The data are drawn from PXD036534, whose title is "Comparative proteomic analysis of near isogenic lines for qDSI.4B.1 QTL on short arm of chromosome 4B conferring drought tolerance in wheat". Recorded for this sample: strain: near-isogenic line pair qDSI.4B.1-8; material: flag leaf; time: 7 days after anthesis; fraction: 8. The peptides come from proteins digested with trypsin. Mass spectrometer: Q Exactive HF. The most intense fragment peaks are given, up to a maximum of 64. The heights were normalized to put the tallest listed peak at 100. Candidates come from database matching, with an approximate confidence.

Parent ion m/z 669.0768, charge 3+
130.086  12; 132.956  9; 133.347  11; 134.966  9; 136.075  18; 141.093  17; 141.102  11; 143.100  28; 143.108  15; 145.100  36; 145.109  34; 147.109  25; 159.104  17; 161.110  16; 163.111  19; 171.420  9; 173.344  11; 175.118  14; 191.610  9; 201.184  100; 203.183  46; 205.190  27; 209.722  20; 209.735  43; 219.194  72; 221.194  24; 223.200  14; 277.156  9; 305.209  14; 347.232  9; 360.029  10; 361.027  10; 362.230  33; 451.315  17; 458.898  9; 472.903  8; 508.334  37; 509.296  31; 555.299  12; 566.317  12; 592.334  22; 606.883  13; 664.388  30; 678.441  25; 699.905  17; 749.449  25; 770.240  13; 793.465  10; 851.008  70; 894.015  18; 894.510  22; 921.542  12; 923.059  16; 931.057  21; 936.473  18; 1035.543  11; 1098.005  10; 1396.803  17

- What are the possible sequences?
  [iTRAQ8plex]-GFTLGK[iTRAQ8plex]DAVGK[iTRAQ8plex] (confident, 99%)

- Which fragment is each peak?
  y1+ (451.32), y2+ (508.33), y4+ (678.44), y5+ (793.47), b1+ (362.23), b2+ (509.30), b6++ (606.88), b7++ (664.39), b8++ (699.91), b9++ (749.45), b3-H2O+ (592.33), cleaved tag (305.21)

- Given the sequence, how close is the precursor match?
  Computed m/z 669.0785, giving -2.5 ppm error.

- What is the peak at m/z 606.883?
  It is b6++ at m/z 606.883: the first 6 residues (GFTLGK), charge 2+.

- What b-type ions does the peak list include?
  b1, b2, b6, b7, b8 and b9.